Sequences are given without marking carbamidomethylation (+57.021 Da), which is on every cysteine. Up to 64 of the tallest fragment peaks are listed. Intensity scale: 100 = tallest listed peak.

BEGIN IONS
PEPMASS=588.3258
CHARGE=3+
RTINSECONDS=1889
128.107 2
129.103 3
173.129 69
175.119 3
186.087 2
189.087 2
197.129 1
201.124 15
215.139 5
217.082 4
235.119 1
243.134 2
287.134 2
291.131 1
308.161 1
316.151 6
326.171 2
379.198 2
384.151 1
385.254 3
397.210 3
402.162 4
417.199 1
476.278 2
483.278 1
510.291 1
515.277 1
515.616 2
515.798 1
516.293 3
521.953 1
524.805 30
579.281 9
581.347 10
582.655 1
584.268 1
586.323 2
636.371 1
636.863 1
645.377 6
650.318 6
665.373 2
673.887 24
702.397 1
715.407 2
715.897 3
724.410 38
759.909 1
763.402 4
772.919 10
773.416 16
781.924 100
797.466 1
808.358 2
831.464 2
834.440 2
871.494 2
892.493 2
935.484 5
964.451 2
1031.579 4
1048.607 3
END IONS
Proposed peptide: TVDTGQIPHSVSRPLR
Posterior probability: 99%
Modifications: none
Molecular formula: C75H127N25O24
Theoretical neutral mass: 1761.9486 Da
Intensity explained: 85%
Backbone bonds with an ion: 10 of 15
Protein match: Spermatogenesis-associated protein 22 (SPATA22, Q8NHS9)
Protein positions: 74-89
Protein's organism: Homo sapiens
Measured neutral mass: 1761.956 Da
Order not shown by the fragments: H9-R13, P14-L15
What each peak is:
173.129  a2
175.119  y1
186.087  GQ internal
189.087  DT-CO internal
201.124  b2
217.082  DT internal
235.119  PH internal
287.134  TGQ internal
316.151  b3
385.254  y3
402.162  DTGQ internal
417.199  b4
476.278  y8++
483.278  y13+++
515.798  y9-H2O++
516.293  y9-NH3++
524.805  y9++
581.347  y10++
584.268  b6-H2O
636.371  y11-H2O++
636.863  y11-NH3++
645.377  y11++
665.373  y12-NH3++
673.887  y12++
715.407  y13-H2O++
715.897  y13-NH3++
724.410  y13++
772.919  y14-H2O++
773.416  y14-NH3++
781.924  y14++
797.466  y7-NH3
831.464  y15++
1031.579  y9-NH3
1048.607  y9

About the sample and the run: The biological material was derived from Homo sapiens. Protein digestion was performed with trypsin. Dissociation method: HCD.